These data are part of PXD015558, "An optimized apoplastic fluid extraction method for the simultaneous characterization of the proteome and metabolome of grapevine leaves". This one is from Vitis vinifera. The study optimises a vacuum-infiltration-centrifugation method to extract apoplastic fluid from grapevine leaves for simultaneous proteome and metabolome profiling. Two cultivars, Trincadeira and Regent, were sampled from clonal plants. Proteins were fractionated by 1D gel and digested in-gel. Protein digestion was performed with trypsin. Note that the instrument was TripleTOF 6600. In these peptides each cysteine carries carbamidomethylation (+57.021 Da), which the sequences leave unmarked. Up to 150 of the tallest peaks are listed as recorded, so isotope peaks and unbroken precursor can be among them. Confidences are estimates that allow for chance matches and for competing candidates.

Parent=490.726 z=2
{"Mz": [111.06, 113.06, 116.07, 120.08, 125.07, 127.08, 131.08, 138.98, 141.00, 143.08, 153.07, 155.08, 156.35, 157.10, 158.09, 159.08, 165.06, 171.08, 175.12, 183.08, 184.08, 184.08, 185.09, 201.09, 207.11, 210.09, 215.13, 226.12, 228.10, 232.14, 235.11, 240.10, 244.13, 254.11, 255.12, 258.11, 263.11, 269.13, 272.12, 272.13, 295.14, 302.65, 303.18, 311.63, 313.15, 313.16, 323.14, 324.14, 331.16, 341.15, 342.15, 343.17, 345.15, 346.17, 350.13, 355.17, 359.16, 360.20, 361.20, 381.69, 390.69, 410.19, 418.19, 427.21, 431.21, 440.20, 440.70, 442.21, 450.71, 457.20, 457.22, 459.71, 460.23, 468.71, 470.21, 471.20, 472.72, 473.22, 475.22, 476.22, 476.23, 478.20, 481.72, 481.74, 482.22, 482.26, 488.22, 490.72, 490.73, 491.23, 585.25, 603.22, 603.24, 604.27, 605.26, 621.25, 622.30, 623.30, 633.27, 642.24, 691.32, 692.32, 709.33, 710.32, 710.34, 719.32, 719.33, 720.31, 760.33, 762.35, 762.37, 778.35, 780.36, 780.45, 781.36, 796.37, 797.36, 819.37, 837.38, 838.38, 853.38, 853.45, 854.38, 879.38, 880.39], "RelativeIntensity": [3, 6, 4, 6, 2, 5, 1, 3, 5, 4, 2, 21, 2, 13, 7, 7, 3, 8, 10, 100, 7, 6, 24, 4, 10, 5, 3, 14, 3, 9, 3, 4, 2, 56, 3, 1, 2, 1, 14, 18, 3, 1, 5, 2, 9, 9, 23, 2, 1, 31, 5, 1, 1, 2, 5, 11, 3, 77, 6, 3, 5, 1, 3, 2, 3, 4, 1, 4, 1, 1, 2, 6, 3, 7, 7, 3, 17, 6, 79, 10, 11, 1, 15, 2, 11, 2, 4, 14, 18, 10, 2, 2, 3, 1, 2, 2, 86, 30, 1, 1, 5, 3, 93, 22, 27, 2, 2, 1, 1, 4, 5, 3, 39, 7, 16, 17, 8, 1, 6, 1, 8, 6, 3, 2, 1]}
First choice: (+42.01)-ASASVTCSR (very likely)
Mods: acetylation on the N-terminus
Elemental formula: C37H65N13O16S
Calculated mass: 979.4393 Da
Backbone bonds with an ion: 5 of 8
Precursor neutral mass: 979.437 Da
Annotation:
y1 +R: 175.12
y5: 622.30
y6 +S: 709.33
y6^2+: 355.17
y7 +A: 780.36
y7^2+: 390.69
b2 +(+42.01)-AS: 201.09
b3 +A: 272.13
b4 +S: 359.16
b7 +VTC: 719.32
y1-17: 158.09
y5-17: 605.26
y5-18^2+: 302.65
y6-18: 691.32
y6-18^2+: 346.17
y7-18: 762.35
y7-18^2+: 381.69
b2-18: 183.08
b3-18: 254.11
b4-18: 341.15
a3: 244.13
a4: 331.16
prec-18^2+: 481.72
prec^2+: 490.73
internal-SA-28: 131.08
internal-SA: 159.08
b2-18 iso1: 184.08
b3-18 iso1: 255.12
b4-18 iso1: 342.15
prec-18^2+ iso1: 482.22
prec^2+ iso1: 491.23
y5 iso1: 623.30
y6-18 iso1: 692.32
y6 iso1: 710.34
b7 iso1: 720.31
y7 iso1: 781.36